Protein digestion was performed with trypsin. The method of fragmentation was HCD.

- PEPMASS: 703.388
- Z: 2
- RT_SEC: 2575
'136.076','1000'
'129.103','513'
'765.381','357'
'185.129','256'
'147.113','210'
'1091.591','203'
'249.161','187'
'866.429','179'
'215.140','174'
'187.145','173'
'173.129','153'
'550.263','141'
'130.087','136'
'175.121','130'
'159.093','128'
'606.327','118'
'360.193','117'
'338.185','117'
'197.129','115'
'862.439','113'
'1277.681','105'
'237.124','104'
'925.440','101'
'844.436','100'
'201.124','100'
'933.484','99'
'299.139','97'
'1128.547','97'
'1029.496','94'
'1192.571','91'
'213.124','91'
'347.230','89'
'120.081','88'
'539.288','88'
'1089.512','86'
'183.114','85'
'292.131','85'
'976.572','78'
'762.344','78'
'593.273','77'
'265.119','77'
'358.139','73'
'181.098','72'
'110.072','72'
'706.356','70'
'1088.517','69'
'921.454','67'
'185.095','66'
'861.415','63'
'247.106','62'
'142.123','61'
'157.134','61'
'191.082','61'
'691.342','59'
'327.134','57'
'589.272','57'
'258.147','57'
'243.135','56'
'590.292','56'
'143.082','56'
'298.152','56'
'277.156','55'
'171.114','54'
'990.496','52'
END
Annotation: y1 at 147.11, y3 at 347.23, y10 at 976.57, y11 at 1091.59, y12 at 1277.68, y1-H2O at 129.10, y1-NH3 at 130.09, immonium W at 159.09
Best hit: KWDTSGLTGISLK, high, 90%
PTMs: none
Molecular formula: C63H104N16O20
Calculated monoisotopic mass: 1404.7613 Da
Cleavages seen: 5 of 12
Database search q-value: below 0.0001
Precursor neutral mass: 1404.761 Da
Residues the ladder does not order: T4-I10, S11-L12
Probable co-eluting peptide: LTYYTPEYQTK/2 at m/z 703.84, with b2 at 215.14, y4 at 539.29, y6 at 765.38, y7 at 866.43, y8 at 1029.50